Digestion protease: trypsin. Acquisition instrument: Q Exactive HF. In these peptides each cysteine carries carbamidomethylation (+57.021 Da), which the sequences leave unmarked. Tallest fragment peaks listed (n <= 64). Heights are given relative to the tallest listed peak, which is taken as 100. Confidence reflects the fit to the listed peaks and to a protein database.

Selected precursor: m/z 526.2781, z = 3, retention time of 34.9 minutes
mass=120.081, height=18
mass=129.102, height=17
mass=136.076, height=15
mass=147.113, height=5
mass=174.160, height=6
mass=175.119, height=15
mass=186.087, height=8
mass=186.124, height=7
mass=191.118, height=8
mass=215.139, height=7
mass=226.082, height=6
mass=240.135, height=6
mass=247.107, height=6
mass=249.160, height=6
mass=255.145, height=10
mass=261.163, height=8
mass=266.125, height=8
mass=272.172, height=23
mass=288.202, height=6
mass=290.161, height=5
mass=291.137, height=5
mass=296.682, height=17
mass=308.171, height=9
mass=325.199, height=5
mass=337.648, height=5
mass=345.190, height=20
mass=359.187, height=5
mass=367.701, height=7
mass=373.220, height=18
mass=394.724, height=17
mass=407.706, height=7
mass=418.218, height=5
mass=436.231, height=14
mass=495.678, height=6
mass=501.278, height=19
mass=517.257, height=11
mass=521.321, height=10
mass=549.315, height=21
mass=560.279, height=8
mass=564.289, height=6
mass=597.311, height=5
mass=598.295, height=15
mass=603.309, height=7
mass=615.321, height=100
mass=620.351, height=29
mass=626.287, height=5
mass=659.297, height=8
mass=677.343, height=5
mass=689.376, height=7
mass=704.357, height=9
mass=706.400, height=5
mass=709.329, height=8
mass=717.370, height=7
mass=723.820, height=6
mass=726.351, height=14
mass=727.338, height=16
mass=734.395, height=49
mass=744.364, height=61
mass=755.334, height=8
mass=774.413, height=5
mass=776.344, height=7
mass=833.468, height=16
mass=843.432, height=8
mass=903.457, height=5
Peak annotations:
  175.12 y1
  186.09 internal-AN
  255.15 y2-NH3
  266.13 internal-HQ
  272.17 y2
  290.16 b3-H2O
  308.17 b3
  359.19 b7-NH3 2+
  367.70 b7 2+
  373.22 y3
  418.22 b4-H2O
  436.23 b4
  501.28 y4
  521.32 a5
  549.32 b5
  597.31 y5-H2O
  598.30 y5-NH3
  615.32 y5
  620.35 b6
  706.40 a7
  717.37 b7-NH3
  726.35 y6-H2O
  727.34 y6-NH3
  734.40 b7
  744.36 y6
  833.47 b8
  843.43 y7
Best hit: GIHQLANVENQTPR, 99%
PTMs: none
Elemental formula: C66H109N23O22
Precursor mass error: +0.5 ppm
Intensity explained: 62%
Stretches of unproven order: G1-H3